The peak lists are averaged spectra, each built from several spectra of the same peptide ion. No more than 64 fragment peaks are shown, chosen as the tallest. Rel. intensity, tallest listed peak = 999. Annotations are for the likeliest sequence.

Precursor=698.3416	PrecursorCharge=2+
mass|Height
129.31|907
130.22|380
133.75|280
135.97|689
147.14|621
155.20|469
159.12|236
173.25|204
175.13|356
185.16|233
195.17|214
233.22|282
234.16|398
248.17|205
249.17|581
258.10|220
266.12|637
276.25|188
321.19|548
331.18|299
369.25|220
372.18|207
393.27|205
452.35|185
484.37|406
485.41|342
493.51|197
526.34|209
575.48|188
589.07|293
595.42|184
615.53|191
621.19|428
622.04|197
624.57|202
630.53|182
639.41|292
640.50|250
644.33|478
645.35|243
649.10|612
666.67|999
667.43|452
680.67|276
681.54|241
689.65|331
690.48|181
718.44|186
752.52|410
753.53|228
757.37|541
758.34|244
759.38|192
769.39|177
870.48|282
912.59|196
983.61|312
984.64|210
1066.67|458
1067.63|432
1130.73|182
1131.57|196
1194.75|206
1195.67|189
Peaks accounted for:
147.14 y1
234.16 y2
321.19 y3
484.37 y4
644.33 y5
757.37 y6
870.48 y7
983.61 y8
1130.73 y9
266.12 b2
526.34 b4
639.41 b5
752.52 b6
912.59 b7
248.17 b2-H2O
249.17 b2-NH3
689.65 parent-H2O(2+)
135.97 imm. Y
645.35 y5+i
753.53 b6+i
758.34 y6+i
984.64 y8+i
Proposed sequence: HQM[+15.9949]LLLC[+57.0215]YSSK
Chance of being right: 99%
Modifications: oxidation on M3 and carbamidomethylation on C7; Chemical formula: C60H98N16O18S2; Explained intensity: 40%; Residues whose order the peaks leave open: H1-Q2

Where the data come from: Sample from Zea mays. Ions fragmented via HCD. Fragment masses are of low resolution, good to about 0.5 m/z.